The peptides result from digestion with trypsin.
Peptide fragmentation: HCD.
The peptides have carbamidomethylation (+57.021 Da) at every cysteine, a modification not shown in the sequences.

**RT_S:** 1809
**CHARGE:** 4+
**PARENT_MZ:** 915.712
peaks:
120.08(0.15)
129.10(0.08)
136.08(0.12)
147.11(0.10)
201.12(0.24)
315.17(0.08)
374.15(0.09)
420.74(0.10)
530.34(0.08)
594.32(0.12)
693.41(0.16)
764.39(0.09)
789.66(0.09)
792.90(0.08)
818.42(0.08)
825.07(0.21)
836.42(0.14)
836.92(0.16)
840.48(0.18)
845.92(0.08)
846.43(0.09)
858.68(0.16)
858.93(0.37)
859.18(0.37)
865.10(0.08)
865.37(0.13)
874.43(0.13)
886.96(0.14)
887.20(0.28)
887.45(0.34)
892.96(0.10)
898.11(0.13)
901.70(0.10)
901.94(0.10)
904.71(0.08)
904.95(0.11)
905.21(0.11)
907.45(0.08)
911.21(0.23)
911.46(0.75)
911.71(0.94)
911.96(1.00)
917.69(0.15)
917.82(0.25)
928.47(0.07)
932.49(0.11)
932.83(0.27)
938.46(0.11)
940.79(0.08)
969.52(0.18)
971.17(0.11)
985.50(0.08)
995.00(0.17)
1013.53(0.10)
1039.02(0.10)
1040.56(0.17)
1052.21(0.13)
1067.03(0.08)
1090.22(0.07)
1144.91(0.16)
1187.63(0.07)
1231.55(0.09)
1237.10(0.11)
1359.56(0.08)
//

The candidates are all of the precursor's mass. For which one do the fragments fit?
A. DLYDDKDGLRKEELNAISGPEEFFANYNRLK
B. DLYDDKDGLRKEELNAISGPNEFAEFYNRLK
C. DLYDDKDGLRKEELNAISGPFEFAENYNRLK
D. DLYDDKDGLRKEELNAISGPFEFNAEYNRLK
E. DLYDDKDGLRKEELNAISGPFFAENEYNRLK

Choice B (DLYDDKDGLRKEELNAISGPNEFAEFYNRLK).

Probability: 99%
What each peak is:
imm F 120.08
y_1-H2O 129.10
imm Y 136.08
y_1 147.11
a_2 201.12
y_6(2+) 420.74
y_4 530.34
y_9(2+) 594.32
y_5 693.41
y_12(2+) 764.39
y_13(2+) 792.90
b_22(3+) 825.07
y_14(2+) 836.42
b_14-H2O(2+) 836.92
y_6 840.48
b_14(2+) 845.92
b_14(2+)+i 846.43
y_29(4+) 858.68
y_29(4+)+i 858.93
y_29(4+)+2i 859.18
b_7 865.37
y_30(4+) 886.96
y_30(4+)+i 887.20
y_30(4+)+2i 887.45
y_15(2+) 892.96
prec-H2O(4+) 911.21
prec-NH3(4+) 911.46
prec-NH3(4+)+i 911.71
prec-NH3(4+)+2i 911.96
y_16(2+) 928.47
y_24(3+) 932.49
y_24(3+)+i 932.83
b_16(2+) 938.46
b_25(3+) 940.79
y_7 969.52
y_17(2+) 985.50
b_17(2+) 995.00
y_26(3+) 1013.53
y_8 1040.56
b_19(2+) 1067.03
y_28(3+) 1090.22
y_9 1187.63
b_22(2+) 1237.10